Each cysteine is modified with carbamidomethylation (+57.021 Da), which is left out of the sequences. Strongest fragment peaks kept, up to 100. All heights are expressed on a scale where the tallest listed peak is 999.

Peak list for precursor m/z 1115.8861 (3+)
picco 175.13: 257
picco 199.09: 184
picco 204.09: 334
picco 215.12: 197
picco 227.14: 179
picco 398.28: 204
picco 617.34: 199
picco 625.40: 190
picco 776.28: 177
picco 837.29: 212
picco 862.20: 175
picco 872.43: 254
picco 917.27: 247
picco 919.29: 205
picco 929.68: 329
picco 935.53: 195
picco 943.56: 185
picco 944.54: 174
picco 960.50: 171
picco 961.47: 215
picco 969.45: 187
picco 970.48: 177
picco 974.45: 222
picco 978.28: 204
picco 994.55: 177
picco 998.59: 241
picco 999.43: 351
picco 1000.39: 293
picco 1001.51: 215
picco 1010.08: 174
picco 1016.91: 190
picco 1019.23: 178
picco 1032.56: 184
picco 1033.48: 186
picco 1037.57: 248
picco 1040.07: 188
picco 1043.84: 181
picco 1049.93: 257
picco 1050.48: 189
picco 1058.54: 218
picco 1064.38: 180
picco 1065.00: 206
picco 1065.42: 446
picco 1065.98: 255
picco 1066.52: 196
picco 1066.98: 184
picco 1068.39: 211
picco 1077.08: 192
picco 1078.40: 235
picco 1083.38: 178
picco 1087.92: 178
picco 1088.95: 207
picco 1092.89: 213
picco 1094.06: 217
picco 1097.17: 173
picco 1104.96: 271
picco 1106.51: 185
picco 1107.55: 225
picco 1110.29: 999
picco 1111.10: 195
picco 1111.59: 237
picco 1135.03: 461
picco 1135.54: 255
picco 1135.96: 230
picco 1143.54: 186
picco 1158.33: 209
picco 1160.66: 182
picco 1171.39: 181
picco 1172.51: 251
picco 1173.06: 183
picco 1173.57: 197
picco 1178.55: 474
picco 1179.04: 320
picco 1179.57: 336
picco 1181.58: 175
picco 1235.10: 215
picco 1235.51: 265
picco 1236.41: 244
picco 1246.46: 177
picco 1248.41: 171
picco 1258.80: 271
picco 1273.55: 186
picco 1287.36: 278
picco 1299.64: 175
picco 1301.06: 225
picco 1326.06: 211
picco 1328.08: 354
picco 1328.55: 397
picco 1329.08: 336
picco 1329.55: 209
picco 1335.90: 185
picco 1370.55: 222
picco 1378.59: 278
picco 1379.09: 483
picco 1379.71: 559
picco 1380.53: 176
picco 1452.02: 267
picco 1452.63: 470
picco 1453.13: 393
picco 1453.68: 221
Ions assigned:
175.13	y1 +R
1135.03	y20++
1178.55	y21++ +S
1235.51	y22++ +I
1299.64	y23++ +E
1328.55	y24++ +G
1379.09	y25++ +T
1452.63	y26++ +F
1110.29	precursor-H2O+++
Proposed peptide: VTNGAFTGEISPGMIKDCGATWVVLGHSERR
Certainty: 90%
Could also be: none in contention
Elemental formula: C144H229N43O45S2
Cleavages seen: 8 of 30
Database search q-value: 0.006
From protein: Triosephosphate isomerase (TPI1, P60174)
Taxon: Homo sapiens
Measured neutral mass: 3344.636 Da
Order taken from the database: V1-A5, P12-R30

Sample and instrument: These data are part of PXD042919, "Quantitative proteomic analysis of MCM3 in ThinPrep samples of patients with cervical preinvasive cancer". The sample material stems from Homo sapiens. The sample: material: cervical cytology cells (ThinPrep liquid-based sample); method: Orbitrap Fusion, DDA. Enzymatic digestion was performed using trypsin. Fragment tolerance: 0.5 m/z.